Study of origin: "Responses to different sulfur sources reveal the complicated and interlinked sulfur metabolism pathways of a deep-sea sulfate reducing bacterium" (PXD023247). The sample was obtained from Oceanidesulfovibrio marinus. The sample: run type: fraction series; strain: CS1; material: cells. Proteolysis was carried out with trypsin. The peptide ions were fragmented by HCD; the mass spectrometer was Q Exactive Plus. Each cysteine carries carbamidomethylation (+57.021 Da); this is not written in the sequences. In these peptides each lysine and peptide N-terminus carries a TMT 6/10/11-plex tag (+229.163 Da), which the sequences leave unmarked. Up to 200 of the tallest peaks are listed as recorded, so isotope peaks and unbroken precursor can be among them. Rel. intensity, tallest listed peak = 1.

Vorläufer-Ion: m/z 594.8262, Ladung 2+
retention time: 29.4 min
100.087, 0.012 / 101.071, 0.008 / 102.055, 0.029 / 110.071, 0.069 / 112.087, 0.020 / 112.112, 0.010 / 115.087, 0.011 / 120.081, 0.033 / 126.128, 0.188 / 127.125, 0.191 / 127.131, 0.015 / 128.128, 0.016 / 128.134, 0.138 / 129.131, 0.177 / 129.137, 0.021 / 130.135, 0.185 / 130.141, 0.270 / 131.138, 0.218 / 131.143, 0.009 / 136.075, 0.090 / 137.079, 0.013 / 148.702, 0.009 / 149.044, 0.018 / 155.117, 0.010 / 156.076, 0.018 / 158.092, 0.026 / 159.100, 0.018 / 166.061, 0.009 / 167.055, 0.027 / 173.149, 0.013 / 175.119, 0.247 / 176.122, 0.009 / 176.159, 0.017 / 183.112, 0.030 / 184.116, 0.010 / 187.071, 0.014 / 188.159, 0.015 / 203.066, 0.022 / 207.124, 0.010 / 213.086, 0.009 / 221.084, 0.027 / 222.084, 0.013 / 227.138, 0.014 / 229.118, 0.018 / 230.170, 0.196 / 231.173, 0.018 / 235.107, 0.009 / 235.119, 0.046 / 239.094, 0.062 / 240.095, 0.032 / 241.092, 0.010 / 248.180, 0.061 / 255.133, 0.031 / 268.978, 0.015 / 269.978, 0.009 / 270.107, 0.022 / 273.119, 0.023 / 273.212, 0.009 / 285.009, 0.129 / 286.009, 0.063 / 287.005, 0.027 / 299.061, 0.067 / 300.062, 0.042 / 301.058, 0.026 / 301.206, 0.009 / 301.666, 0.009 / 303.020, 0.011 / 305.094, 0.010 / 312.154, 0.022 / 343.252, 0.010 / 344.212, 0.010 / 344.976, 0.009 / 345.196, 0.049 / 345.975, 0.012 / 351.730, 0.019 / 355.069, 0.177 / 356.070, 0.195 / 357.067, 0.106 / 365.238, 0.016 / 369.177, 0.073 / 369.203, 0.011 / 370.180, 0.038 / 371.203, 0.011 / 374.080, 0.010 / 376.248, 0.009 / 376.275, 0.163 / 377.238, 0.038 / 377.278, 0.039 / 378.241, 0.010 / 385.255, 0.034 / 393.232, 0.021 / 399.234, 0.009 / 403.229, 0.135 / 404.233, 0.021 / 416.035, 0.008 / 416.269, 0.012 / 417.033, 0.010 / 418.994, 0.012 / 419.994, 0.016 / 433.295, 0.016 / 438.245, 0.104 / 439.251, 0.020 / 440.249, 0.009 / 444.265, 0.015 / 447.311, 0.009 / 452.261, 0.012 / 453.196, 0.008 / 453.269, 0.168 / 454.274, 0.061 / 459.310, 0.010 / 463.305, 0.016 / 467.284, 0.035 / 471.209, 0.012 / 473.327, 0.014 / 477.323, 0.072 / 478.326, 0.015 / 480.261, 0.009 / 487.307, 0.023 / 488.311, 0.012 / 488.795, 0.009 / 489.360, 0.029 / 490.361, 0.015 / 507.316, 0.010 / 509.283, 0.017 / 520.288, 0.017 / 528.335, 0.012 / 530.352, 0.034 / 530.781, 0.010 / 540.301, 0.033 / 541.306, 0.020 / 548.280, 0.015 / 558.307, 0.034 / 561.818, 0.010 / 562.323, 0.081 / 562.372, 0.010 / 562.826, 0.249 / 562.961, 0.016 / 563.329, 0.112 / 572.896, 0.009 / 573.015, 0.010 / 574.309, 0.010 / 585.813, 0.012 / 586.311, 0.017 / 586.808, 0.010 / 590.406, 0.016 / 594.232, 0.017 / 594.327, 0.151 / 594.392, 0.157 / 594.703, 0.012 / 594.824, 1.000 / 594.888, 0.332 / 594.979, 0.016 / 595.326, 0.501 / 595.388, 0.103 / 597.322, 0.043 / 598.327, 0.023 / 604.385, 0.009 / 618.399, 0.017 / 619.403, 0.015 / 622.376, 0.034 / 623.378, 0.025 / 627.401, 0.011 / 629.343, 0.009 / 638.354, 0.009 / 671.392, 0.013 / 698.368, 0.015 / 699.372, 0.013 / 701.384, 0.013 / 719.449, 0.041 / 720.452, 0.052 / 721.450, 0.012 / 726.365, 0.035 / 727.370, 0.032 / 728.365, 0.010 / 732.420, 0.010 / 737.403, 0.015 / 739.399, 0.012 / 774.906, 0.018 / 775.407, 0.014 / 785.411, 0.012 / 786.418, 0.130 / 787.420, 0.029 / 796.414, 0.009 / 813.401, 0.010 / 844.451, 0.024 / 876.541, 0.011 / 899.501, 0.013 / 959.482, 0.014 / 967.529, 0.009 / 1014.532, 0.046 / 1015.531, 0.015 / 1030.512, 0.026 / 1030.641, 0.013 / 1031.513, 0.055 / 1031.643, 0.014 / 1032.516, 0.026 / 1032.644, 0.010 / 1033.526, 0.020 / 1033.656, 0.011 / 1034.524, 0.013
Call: DVNLDLDR
Chance of being right: 0.98
PTMs: only the fixed ones
Molecular formula: C47[13C]4H86N13[15N]O18
Calculated monoisotopic mass: 1187.6349 Da
Error: +2.5 ppm
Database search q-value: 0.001
Source protein: Uncharacterized protein (DQK91_17060, A0A6P1ZDQ9)
Location: 58-65
Species: Oceanidesulfovibrio marinus
Measured neutral mass: 1187.638 Da
Stretches of unproven order: none
Peak labels:
112.087,imm. R-NH3
126.128,reporter
127.125,reporter
127.131,reporter
128.128,reporter
128.134,reporter
129.131,reporter
129.137,reporter
130.135,reporter
130.141,reporter
131.138,reporter
131.143,reporter
158.092,y1-NH3
175.119,y1
176.122,y1 iso1
230.170,tag ion
231.173,tag ion iso1
273.119,y2-NH3
345.196,b1
403.229,y3
404.233,y3 iso1
416.269,a2
444.265,b2
540.301,b3-H2O
541.306,b3-H2O iso1
558.307,b3
585.813,prec-H2O++
586.311,prec-NH3++
586.808,prec-NH3++ iso1
594.824,prec++
595.326,prec++ iso1
671.392,b4
786.418,b5
787.420,b5 iso1
844.451,y7
899.501,b6
1014.532,b7
1015.531,b7 iso1